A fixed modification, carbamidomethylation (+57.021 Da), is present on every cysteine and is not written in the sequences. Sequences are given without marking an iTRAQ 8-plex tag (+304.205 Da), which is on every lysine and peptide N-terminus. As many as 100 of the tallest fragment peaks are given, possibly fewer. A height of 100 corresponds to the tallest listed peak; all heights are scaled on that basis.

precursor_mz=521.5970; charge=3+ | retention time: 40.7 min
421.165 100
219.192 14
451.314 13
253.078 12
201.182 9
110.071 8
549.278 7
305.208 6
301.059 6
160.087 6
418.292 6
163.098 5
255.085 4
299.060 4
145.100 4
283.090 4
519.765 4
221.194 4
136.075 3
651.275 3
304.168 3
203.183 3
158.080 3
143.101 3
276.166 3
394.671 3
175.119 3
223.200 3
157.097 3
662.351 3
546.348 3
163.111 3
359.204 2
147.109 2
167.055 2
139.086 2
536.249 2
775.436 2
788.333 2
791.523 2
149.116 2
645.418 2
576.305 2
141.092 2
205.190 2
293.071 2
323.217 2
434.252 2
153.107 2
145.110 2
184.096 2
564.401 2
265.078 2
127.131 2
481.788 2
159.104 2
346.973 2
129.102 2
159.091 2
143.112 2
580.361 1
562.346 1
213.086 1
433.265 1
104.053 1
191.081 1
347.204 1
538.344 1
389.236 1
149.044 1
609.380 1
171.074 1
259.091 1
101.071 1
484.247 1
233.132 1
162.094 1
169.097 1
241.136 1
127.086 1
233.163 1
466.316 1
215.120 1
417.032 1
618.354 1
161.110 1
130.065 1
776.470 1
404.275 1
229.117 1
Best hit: EDILHDMETR
Confidence in the match: 0.75
Peak assignments: {"175.119": "y1", "276.166": "y2", "536.249": "y4", "651.275": "y5", "788.333": "y6", "394.671": "y6(2+)", "434.252": "b1", "549.278": "b2", "104.053": "imm. M", "110.071": "imm. H"}

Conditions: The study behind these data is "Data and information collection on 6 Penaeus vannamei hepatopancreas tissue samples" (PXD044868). The sample was taken from Penaeus vannamei. Sample details: material: hepatopancreas; treatment: white spot syndrome virus infection; time: 12 h post infection. The peptides come from proteins digested with trypsin. Measurements were performed with Q Exactive HF as the instrument.